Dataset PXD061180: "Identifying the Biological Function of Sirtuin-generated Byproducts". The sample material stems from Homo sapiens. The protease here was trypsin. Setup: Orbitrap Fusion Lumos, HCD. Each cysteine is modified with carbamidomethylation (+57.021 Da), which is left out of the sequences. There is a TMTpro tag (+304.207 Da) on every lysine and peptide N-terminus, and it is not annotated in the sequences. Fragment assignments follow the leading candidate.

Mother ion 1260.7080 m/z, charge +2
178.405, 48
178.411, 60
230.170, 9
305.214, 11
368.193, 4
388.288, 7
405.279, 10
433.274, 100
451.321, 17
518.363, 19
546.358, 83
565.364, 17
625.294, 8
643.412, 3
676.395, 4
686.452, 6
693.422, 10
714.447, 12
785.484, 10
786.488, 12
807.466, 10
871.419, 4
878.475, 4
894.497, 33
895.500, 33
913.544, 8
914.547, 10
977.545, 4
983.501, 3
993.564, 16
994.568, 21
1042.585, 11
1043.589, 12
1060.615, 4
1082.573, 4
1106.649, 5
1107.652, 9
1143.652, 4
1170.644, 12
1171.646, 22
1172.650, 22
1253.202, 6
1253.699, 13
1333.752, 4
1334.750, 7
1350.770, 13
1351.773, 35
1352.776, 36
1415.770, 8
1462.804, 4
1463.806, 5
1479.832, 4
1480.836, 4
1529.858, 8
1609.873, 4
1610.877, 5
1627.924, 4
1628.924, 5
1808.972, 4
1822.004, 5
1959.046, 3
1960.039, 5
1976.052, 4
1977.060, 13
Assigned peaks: {"y(1) +K": 451.321, "y(2) +N": 565.364, "y(3) +Q": 693.422, "y(4) +N": 807.466, "y(5) +S": 894.497, "y(6) +V": 993.564, "y(7) +I": 1106.649, "y(9) +PF": 1350.770, "b(1) +Q": 433.274, "b(2) +I": 546.358, "b(3) +P": 643.412, "b(4) +A": 714.447, "b(5) +A": 785.484, "b(6) +Q": 913.544, "b(7) +E": 1042.585, "b(8) +Q": 1170.644, "y(3)-NH3": 676.395, "y(9)-NH3": 1333.752, "a(1)": 405.279, "a(2)": 518.363, "a(4)": 686.452, "int PAAQ": 368.193, "int PAAQEQ": 625.294, "intact tag": 305.214, "y(5) isotope": 895.500, "b(7) isotope": 1043.589}
Best match: QIPAAQEQPFIVSNQNK
Confidence: 0.99
Elemental formula: C100[13C]14H184N26[15N]4O33; Monoisotopic mass: 2519.3993 Da; Mass error: +0.8 ppm; Backbone bonds with an ion: 15 of 16; Protein's organism: Homo sapiens; Precursor neutral mass: 2519.401 Da; Residues the ladder does not order: P9-F10